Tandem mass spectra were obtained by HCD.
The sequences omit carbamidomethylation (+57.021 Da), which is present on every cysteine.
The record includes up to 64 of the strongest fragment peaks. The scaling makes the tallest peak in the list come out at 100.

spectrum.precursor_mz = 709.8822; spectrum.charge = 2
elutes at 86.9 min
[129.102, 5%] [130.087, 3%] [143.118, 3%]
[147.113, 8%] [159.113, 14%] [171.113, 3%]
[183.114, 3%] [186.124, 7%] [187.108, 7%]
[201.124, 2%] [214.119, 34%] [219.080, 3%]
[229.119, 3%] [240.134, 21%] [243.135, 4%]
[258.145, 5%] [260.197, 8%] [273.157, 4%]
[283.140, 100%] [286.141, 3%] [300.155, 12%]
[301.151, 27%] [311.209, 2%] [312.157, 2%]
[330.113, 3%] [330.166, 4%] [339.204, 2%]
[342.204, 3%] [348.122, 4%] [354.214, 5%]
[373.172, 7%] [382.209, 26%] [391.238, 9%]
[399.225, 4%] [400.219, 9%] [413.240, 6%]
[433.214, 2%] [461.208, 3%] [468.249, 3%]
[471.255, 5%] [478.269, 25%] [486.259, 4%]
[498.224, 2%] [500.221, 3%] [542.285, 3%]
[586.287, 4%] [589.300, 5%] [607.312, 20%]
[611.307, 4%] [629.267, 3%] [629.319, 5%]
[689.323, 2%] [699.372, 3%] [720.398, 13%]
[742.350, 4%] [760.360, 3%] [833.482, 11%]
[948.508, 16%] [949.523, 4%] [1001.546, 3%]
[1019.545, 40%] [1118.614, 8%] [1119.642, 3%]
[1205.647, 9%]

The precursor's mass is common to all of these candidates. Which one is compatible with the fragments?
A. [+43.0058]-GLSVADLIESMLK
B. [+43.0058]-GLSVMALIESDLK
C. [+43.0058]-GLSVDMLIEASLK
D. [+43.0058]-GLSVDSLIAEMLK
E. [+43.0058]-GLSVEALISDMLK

Candidate A, [+43.0058]-GLSVADLIESMLK.

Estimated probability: 0.99
Labelled peaks:
b_3-H2O+ 283.140
y_9+ 1019.545
b_2+ 214.119
b_3+ 301.151
b_4-H2O+ 382.209
y_4+ 478.269
int(SVA-H2O) 240.134
y_5+ 607.312
y_8+ 948.508
int(SV-CO) 159.113
y_6+ 720.398
int(ADL) 300.155
y_7+ 833.482
y_3+ 391.238
y_11+ 1205.647
b_4+ 400.219
y_1+ 147.113
y_2+ 260.197
y_10+ 1118.614
a_2+ 186.124
int(SVAD) 373.172
int(SV) 187.108
int(ADLI) 413.240
b_5+ 471.255
y_1-H2O+ 129.102
y_5-H2O+ 589.300
int(SVA) 258.145
int(IE) 243.135
int(ESM) 348.122
int(IES) 330.166
int(VADL) 399.225
b_6+ 586.287
a_3+ 273.157
int(VAD) 286.141
int(DLI) 342.204
int(VA-CO) 143.118
int(LS-H2O) 183.114
int(DL) 229.119
int(IESM) 461.208
int(VA) 171.113
int(ESM-H2O) 330.113
y_1-NH3+ 130.087
int(SM) 219.080
b_7+ 699.372
int(LS) 201.124
int(IES-H2O) 312.157